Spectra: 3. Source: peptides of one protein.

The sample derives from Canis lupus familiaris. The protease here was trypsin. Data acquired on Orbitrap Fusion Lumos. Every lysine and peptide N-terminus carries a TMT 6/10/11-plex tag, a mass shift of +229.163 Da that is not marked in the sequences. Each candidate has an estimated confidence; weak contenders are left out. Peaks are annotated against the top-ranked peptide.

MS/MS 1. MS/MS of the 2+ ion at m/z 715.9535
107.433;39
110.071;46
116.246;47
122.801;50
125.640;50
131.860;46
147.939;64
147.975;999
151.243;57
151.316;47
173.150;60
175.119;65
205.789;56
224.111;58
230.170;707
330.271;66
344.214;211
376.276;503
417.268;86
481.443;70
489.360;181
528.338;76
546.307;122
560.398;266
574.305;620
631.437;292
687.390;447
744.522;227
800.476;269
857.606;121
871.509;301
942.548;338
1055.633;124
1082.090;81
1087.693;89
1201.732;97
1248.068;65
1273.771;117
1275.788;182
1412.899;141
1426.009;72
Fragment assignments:
  376.28 y(1) +K
  489.36 y(2) +L
  560.40 y(3) +A
  631.44 y(4) +A
  744.52 y(5) +L
  857.61 y(6) +I
  1087.69 y(8) +TE
  344.21 b(1) +N
  574.31 b(3) +TE
  687.39 b(4) +I
  800.48 b(5) +L
  871.51 b(6) +A
  942.55 b(7) +A
  1055.63 b(8) +L
  417.27 a(2)
  546.31 a(3)
  230.17 whole tag
Assignment: NTEILAALK
Certainty: almost certain
Other possibilities: -

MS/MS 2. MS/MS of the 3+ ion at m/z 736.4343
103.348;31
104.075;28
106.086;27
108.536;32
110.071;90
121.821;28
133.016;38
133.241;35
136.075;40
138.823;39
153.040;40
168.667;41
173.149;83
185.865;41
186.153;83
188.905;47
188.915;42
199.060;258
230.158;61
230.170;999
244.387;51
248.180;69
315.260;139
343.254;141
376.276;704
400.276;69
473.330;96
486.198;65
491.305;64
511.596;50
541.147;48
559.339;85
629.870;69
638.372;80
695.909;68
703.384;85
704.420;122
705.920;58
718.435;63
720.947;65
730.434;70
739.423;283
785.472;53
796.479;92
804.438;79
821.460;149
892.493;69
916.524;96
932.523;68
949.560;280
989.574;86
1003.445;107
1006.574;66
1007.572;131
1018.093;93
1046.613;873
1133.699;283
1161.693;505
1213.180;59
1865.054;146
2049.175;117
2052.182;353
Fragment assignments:
  376.28 y(1) +K
  491.31 y(2) +D
  638.37 y(3) +F
  739.42 y(4) +T
  949.56 y(6) +PI
  1046.61 y(7) +P
  796.48 y(10)++ +STK
  1865.05 y(13) +GSE
  343.25 b(1) +I
  400.28 b(2) +G
  703.38 b(5) +SES
  804.44 b(6) +T
  1161.69 b(7) +K
  629.87 b(8)++ +P
  785.47 b(11)++ +PIT
  916.52 b(13)++ +FD
  932.52 y(6)-NH3
  315.26 a(1)
  1133.70 a(7)
  730.43 p-H2O+++
  230.17 whole tag
Assignment: IGSESTKPPITFDK
Certainty: almost certain
Other possibilities: -

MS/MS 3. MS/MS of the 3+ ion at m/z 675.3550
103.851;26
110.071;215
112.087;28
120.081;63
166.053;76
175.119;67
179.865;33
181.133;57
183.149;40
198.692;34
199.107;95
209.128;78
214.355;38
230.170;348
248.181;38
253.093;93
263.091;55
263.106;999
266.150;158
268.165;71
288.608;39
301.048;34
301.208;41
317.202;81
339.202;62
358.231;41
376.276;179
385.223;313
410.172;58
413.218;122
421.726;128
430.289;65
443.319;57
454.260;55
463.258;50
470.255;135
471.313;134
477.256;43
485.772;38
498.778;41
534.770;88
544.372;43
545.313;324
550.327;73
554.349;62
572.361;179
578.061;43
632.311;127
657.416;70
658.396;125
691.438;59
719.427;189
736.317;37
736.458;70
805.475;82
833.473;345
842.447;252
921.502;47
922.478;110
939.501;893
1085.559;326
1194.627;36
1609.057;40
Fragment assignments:
  175.12 y(1) +R
  632.31 y(5)
  842.45 y(7) +PL
  421.73 y(7)++
  939.50 y(8) +P
  470.26 y(8)++
  301.21 b(1) +A
  358.23 b(2) +G
  471.31 b(3) +L
  572.36 b(4) +T
  719.43 b(5) +F
  833.47 b(6) +N
  485.77 b(7)++ +H
  1085.56 b(8) +D
  413.22 y(7)-NH3++
  922.48 y(8)-NH3
  554.35 b(4)-H2O
  477.26 b(7)-NH3++
  534.77 b(8)-NH3++
  443.32 a(3)
  691.44 a(5)
  805.48 a(6)
  253.09 internal HD
  110.07 immonium H
  112.09 immonium R-NH3
  120.08 immonium F
  230.17 whole tag
Assignment: AGLTFNHDPPLSQNQR
Certainty: almost certain
Other possibilities: -

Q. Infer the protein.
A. Protein MON2 homolog (MON2, A0A8C0RCC8).